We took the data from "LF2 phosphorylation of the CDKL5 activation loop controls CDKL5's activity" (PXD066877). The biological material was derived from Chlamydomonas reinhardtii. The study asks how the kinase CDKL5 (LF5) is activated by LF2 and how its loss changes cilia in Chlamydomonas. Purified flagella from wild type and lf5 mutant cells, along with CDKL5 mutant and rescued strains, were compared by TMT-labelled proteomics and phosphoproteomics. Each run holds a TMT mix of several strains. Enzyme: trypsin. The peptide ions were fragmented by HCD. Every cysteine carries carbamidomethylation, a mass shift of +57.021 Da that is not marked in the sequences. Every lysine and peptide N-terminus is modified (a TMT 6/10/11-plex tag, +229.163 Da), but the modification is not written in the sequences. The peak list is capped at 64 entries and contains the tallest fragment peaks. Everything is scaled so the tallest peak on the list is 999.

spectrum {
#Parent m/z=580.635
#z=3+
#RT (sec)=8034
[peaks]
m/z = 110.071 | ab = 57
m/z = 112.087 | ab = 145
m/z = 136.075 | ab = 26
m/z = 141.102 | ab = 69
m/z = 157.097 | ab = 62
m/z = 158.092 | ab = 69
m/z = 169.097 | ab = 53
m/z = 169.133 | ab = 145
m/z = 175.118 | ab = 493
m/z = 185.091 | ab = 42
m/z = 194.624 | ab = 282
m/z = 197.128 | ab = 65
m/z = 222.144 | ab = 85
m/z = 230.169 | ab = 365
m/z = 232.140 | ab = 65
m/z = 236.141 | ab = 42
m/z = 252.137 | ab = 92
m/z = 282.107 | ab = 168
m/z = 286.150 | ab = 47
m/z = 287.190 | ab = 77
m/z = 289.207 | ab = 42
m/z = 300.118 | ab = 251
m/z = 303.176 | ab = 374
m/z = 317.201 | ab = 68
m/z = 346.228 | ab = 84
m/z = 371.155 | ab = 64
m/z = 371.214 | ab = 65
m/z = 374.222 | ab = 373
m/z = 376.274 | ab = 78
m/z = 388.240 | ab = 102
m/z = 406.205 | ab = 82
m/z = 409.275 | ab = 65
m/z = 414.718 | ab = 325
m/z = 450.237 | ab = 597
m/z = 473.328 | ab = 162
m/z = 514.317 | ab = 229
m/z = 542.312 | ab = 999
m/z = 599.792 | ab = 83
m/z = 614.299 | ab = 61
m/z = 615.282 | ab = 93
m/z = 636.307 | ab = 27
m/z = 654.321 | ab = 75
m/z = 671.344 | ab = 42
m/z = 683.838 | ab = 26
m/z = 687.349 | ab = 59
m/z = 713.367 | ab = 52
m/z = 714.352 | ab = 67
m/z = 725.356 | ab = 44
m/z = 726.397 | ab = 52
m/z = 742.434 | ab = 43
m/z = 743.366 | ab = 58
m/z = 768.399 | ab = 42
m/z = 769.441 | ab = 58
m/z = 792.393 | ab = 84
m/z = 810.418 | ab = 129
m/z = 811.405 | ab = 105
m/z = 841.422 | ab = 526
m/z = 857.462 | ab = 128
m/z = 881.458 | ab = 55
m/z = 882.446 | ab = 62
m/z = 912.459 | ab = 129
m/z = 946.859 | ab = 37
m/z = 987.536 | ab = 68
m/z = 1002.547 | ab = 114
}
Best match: GSPAPSDAPVEDGRR, very strong
Elemental formula: C69[13C]4H119N22[15N]O26
Monoisotopic mass: 1738.8801 Da
Matched intensity: 78%
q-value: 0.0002
Protein match: Methyltransferase type 11 domain-containing protein (CHLRE_08g362700v5, A0A2K3DGL3)
Residues: 260-274
Precursor neutral mass: 1738.883 Da
Residues whose order the peaks leave open: P3-A4, P5-S6, P9-E11, G13-R14
Ion assignments: imm(R-NH3) at 112.087; internal PA-CO at 141.102; internal SP-CO at 157.097; y1-NH3 at 158.092; internal PA at 169.097; internal PV-CO at 169.133; y1 at 175.118; internal SP at 185.091; y3²⁺ at 194.624; internal PV at 197.128; intact tag at 230.169; y4²⁺ at 252.137; internal PSD-H2O at 282.107; b1 at 287.190; internal PSD at 300.118; a2 at 346.228; internal APSD at 371.155; y3-NH3 at 371.214; b2 at 374.222; y3 at 388.240; y7-NH3²⁺ at 406.205; y7²⁺ at 414.718; y8²⁺ at 450.237; a4 at 514.317; b4 at 542.312; y11²⁺ at 599.792; y5-H2O at 614.299; y5-NH3 at 615.282; internal PVEDGR at 654.321; y13²⁺ at 683.838; y6-H2O at 713.367; y6-NH3 at 714.352; b6 at 726.397; y7-H2O at 810.418; y7-NH3 at 811.405; b7 at 841.422; y8-H2O at 881.458; y8-NH3 at 882.446; b8 at 912.459